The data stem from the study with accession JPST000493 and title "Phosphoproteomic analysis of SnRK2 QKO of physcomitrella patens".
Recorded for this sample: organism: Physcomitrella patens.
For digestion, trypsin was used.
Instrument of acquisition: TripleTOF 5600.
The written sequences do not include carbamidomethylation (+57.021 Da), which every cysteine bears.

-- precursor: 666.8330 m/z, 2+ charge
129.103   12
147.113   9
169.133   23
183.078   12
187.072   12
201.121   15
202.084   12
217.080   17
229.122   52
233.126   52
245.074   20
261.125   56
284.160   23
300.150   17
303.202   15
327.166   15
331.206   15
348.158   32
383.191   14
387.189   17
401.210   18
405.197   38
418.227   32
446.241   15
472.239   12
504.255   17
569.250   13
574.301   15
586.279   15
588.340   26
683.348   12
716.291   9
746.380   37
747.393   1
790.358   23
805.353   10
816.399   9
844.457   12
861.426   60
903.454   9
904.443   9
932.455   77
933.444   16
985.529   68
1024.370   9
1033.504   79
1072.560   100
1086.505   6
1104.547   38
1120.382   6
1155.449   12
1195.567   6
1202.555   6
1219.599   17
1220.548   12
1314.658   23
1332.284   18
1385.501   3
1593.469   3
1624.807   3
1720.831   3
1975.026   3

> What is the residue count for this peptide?
The peptide has 12 residues.

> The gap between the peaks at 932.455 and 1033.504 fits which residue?
Taking the difference yields 101.049, in agreement with threonine (T), residue mass 101.048.

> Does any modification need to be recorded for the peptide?
Negative.

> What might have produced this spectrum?
LDATADELVEEK, probability 0.99

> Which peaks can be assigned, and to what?
129.10: y1-H2O
147.11: y1
201.12: a2
229.12: b2
300.15: b3
383.19: b4-H2O
387.19: y3-H2O
401.21: b4
405.20: y3
472.24: b5
569.25: b6-H2O
746.38: y6
861.43: y7
932.46: y8
1033.50: y9
1104.55: y10
1202.56: y11-NH3

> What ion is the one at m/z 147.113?
m/z 147.113, ion y1, the last residue (K), charge 1+.

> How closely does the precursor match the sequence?
Using the theoretical m/z of 666.8301, one obtains an error of +4.4 ppm.

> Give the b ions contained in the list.
b2, b3, b4 and b5.